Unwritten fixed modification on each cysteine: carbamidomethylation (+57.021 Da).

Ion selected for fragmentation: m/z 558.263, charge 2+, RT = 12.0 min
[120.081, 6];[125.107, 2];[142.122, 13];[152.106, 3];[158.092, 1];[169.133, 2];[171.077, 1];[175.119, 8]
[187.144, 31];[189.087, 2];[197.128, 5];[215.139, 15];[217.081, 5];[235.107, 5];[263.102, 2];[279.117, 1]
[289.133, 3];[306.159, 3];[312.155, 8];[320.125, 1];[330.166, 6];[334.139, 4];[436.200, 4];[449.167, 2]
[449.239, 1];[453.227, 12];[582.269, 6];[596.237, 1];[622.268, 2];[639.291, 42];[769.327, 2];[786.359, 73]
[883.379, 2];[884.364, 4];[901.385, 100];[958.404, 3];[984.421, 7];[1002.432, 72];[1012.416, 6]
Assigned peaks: 175.119: y1 | 306.159: y2 | 453.227: y3 | 582.269: y4 | 639.291: y5 | 786.359: y6 | 901.385: y7 | 1002.432: y8 | 215.139: b2 | 330.166: b3 | 158.092: y1-NH3 | 289.133: y2-NH3 | 436.200: y3-NH3 | 622.268: y5-NH3 | 769.327: y6-NH3 | 883.379: y7-H2O | 884.364: y7-NH3 | 984.421: y8-H2O | 197.128: b2-H2O | 312.155: b3-H2O | 187.144: a2 | 189.087: TD-CO internal | 217.081: TD internal | 235.107: DF-CO internal | 263.102: DF internal | 279.117: FM internal | 320.125: DFG internal | 334.139: FGE internal | 449.167: DFGE internal | 120.081: F immonium
Likeliest peptide: ITDFGEFMR
Estimated confidence: almost certain
PTMs: none
Elemental formula: C50H74N12O15S
Calculated monoisotopic mass: 1114.5117 Da
Explained intensity: 93%
Backbone bonds with an ion: 8 of 8
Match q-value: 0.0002
Observed mass: 1114.511 Da

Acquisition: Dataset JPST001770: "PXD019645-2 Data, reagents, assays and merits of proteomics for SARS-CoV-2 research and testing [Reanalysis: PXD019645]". Proteins were cut into peptides with trypsin. Data acquired on Orbitrap Fusion Lumos.